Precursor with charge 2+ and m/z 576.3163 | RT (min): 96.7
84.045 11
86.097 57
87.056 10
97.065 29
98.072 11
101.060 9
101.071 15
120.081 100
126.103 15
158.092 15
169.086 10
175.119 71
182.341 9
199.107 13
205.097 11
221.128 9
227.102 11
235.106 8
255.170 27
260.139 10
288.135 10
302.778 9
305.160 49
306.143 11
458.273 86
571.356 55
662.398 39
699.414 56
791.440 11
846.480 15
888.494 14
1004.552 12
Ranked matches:
- FGTFQLPVSR	0.99
Elemental formula: C54H82N14O14 | Error: +4.0 ppm | Cleavages seen: 7 of 9 | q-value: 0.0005 | Protein: Selenoprotein O (CHLRE_16g648900v5, A0A2K3CSS8) | Location: 276-285 | Observed mass: 1150.618 Da
Peak assignments:
  175.119 y1
  458.273 y4
  571.356 y5
  699.414 y6
  846.480 y7
  1004.552 y9
  205.097 b2
  306.143 b3
  158.092 y1-NH3
  288.135 b3-H2O
  84.045 Imm-Q-NH3
  86.097 Imm-L/I
  101.071 Imm-Q
  120.081 Imm-F

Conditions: The sample under study is from Chlamydomonas reinhardtii. Experimental condition: material: soluble secretome of mating gametes; extract: SDS-PAGE gel slice, tryptic digest. Proteins were subjected to digestion with trypsin. Spectra were acquired on Orbitrap Fusion.